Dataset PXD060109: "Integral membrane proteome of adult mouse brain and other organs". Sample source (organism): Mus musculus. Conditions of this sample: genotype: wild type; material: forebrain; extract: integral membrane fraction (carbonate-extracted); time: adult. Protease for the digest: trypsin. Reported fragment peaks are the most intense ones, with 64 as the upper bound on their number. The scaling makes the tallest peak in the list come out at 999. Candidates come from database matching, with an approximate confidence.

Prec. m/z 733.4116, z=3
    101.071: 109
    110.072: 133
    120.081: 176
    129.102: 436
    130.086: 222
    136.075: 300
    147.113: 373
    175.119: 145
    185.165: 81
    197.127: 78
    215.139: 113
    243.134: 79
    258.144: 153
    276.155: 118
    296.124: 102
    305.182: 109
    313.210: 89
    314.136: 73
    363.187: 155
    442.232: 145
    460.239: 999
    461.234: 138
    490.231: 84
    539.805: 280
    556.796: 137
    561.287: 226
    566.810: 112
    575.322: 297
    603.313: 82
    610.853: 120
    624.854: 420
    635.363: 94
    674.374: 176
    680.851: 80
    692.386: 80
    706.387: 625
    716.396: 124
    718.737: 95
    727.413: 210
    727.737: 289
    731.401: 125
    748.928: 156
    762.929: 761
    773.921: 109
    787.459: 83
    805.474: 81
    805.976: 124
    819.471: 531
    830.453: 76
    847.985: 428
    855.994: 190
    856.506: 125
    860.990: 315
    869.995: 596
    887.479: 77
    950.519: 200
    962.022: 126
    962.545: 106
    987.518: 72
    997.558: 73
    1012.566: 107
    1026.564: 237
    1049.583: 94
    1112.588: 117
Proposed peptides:
1. RREPLPSLEAVYLITPSEK | very high, 99%
Mods: none
Chemical formula: C99H164N26O30
Calculated monoisotopic mass: 2197.2107 Da
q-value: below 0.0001
Source protein: Syntaxin-binding protein 1 (Stxbp1, O08599)
Precursor neutral mass: 2197.213 Da
Order taken from the database: E3-L5, P6-E9
Explained peaks: 147.113 (y1 +K), 276.155 (y2 +E), 363.187 (y3 +S), 460.239 (y4 +P), 561.287 (y5 +T), 674.374 (y6 +I), 787.459 (y7 +L), 950.519 (y8 +Y), 1049.583 (y9 +V), 773.921 (y14^2), 313.210 (b2 +RR), 539.805 (b9^2), 575.322 (b10^2 +A), 624.854 (b11^2 +V), 706.387 (b12^2 +Y), 762.929 (b13^2 +L), 819.471 (b14^2 +I), 869.995 (b15^2 +T), 1026.564 (b18^2 +PSE), 129.102 (y1-18), 130.086 (y1-17), 258.144 (y2-18), 442.232 (y4-18), 716.396 (y13-18^2), 635.363 (b5-17), 566.810 (b10-17^2), 860.990 (b15-18^2), 727.413 (precursor-18^3), 727.737 (precursor-17^3), 197.127 (int(IT-18)), 215.139 (int(IT)), 243.134 (int(LE)), 296.124 (int(PSE-18)), 314.136 (int(PSE)), 136.075 (Imm-Y)